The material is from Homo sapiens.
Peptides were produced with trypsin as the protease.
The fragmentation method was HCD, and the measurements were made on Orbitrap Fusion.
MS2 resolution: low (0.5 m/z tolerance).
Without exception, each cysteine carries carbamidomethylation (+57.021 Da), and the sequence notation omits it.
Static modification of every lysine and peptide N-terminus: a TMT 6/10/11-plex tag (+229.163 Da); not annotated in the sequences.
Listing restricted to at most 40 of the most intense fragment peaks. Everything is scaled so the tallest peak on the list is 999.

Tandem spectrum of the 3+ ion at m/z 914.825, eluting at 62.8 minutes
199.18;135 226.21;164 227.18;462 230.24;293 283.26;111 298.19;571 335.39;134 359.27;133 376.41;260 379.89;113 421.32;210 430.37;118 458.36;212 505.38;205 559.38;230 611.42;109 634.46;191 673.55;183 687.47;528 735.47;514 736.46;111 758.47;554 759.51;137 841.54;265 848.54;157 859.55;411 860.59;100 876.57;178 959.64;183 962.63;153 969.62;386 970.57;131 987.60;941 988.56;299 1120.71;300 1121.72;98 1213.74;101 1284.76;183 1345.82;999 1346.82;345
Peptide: EVTQATQPEAIPQGTNITEEK
Posterior probability: 99%
Calculated monoisotopic mass: 2741.4489 Da
Share of listed intensity explained: 77%
Bond coverage: 17 of 20
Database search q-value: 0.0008
Taxon: Homo sapiens
Order not fixed by the main ion series: P8-E9, P12-Q13, G14-T15
Fragment annotation: 359.27 is b(1) | 376.41 is y(1) | 379.89 is b(5)^2 | 430.37 is a(2) | 458.36 is b(2) | 505.38 is y(2) | 559.38 is b(3) | 634.46 is y(3) | 673.55 is y(10)^2 | 687.47 is b(4) | 735.47 is y(4) | 736.46 is y(4) M+1 | 758.47 is b(5) | 759.51 is b(5) M+1 | 841.54 is b(6)-H2O | 848.54 is y(5) | 859.55 is b(6) | 860.59 is b(6) M+1 | 959.64 is a(7) | 962.63 is y(6) | 969.62 is b(7)-H2O | 987.60 is b(7) | 988.56 is b(7) M+1 | 1120.71 is y(8) | 1121.72 is y(8) M+1 | 1213.74 is b(9) | 1284.76 is b(10) | 1345.82 is y(10) | 1346.82 is y(10) M+1